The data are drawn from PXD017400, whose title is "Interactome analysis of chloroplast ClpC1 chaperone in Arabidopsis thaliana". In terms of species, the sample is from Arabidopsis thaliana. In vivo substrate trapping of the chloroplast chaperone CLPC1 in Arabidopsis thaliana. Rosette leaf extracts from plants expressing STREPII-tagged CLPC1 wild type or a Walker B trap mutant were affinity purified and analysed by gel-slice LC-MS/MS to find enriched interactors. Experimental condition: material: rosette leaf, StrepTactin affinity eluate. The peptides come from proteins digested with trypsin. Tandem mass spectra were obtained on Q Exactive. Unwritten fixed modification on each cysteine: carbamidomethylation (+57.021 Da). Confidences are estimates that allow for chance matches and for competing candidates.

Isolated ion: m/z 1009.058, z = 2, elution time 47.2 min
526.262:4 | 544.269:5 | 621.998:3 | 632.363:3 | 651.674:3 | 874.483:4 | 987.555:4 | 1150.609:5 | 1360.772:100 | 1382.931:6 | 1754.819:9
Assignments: 526.262 b5-H2O | 544.269 b5 | 632.363 y11++ | 874.483 y8 | 987.555 y9 | 1360.772 y12
Rank 1: EITAELPIYLANSLNSLR, probability 0.90
Mods: none | Theoretical neutral mass: 2016.0892 Da | Bond coverage: 5 of 17